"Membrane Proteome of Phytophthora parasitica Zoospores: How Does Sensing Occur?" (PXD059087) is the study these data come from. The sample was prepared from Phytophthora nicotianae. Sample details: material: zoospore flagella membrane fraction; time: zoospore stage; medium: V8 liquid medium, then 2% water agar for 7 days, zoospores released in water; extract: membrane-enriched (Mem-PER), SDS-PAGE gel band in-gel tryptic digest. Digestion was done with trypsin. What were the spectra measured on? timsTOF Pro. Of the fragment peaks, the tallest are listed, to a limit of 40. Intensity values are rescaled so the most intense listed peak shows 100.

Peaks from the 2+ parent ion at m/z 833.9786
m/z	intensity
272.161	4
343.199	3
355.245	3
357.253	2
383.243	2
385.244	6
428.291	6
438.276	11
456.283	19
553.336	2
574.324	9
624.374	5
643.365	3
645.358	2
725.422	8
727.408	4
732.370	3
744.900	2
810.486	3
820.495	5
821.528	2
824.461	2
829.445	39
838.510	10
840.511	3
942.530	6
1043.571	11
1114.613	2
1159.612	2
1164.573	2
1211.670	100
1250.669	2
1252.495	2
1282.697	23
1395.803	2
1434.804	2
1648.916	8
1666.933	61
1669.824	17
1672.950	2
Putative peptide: TLGLAPATLPSAPVSGSK
Estimated probability: 99%
PTMs: none; Mass error: +7.5 ppm; Cleavages seen: 9 of 17; Peptide ends: one end was not made by the enzyme
Peak assignments: y6 at 574.324, y7 at 645.358, y9 at 829.445, y10 at 942.530, y11 at 1043.571, y12 at 1114.613, y13 at 1211.670, y14 at 1282.697, b3 at 272.161, b4 at 385.244, b5 at 456.283, b6 at 553.336, b7 at 624.374, b8 at 725.422, b9 at 838.510, y16-H2O at 1434.804, b5-H2O at 438.276, b9-H2O at 820.495, a4 at 357.253, a5 at 428.291, prec at 1666.933